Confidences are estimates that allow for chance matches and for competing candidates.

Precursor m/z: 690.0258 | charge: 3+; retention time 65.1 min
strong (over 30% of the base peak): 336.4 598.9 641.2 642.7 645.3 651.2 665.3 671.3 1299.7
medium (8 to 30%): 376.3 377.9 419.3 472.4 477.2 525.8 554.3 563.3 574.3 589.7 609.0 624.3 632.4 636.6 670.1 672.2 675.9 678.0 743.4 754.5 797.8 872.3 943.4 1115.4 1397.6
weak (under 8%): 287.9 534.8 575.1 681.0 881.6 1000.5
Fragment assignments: 287.9 is y3^2+, 336.4 is y4^2+, 376.3 is y1, 377.9 is y5-H3PO4^2+, 472.4 is b7^2+, 477.2 is y2, 525.8 is y7-H2O^2+, 534.8 is y7^2+, 554.3 is y8-H2O^2+, 563.3 is y8^2+, 574.3 is y3, 575.1 is y3 isotope, 589.7 is y9-H2O^2+, 598.9 is y9^2+, 609.0 is b10^2+, 671.3 is y4, 672.2 is y4 isotope, 743.4 is b5, 754.5 is y5-H3PO4, 797.8 is b14-H3PO4^2+, 872.3 is b6, 943.4 is b7, 1000.5 is b8, 1115.4 is b9, 1299.7 is b11-H3PO4, 1397.6 is b11
Leading candidate: [+229.1629]-VLDSVEAGDTT[+79.9663]PPTK[+229.1629], 0.95; else [+229.1629]-VLDSVEAGDT[+79.9663]TPPTK[+229.1629], 0.05
Modified residues: a TMT 6/10/11-plex tag on the N-terminus, phosphorylation on T11 and a TMT 6/10/11-plex tag on K15; Elemental formula: C81[13C]8H149N18[15N]2O33P; Error: +0.6 ppm; Matched intensity: 55%; Cleavages seen: 10 of 14; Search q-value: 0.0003; From protein: Phosphatase and actin regulator 4 (PHACTR4, Q8IZ21); Protein positions: 18-32; Protein's organism: Homo sapiens; Measured neutral mass: 2067.056 Da; Residues whose order the peaks leave open: V1-V5

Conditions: This one is from Homo sapiens. The peptides result from digestion with trypsin. The peptide ions were fragmented by CID; the mass spectrometer was Orbitrap Fusion Lumos. MS2 resolution: low (0.5 m/z tolerance).